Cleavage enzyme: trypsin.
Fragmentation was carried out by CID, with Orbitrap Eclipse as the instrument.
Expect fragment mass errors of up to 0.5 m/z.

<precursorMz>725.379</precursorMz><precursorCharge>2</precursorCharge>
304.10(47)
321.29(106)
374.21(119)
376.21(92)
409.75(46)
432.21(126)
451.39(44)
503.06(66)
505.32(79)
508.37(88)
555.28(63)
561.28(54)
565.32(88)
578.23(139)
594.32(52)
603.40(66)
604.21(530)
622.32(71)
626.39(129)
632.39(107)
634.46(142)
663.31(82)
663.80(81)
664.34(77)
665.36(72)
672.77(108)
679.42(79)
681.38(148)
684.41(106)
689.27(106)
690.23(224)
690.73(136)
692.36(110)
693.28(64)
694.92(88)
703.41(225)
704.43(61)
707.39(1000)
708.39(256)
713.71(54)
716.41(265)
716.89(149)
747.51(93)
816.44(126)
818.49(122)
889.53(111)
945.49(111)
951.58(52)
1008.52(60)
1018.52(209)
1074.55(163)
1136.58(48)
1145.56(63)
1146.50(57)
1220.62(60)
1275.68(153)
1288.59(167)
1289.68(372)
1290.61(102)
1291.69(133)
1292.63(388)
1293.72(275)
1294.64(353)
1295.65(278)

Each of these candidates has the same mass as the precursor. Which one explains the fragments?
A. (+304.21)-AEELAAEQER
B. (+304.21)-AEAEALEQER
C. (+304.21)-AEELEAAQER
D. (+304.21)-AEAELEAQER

Answer: A
The b and y ion matches total 17 for A, 11 for B, 14 for C and 12 for D.

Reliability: 99%
Fragment annotation: p-H2O++ (716.41), y6 (703.41), b7 (1018.52), y9 (1074.55), b9 (1275.68), b3 (634.46), y3 (432.21), y7 (816.44), b5 (818.49), b6 (889.53), y8 (945.49), y5 (632.39), b4 (747.51), b1 (376.21), b2 (505.32), y6 iso1 (704.43), y4 (561.28), y2 (304.10)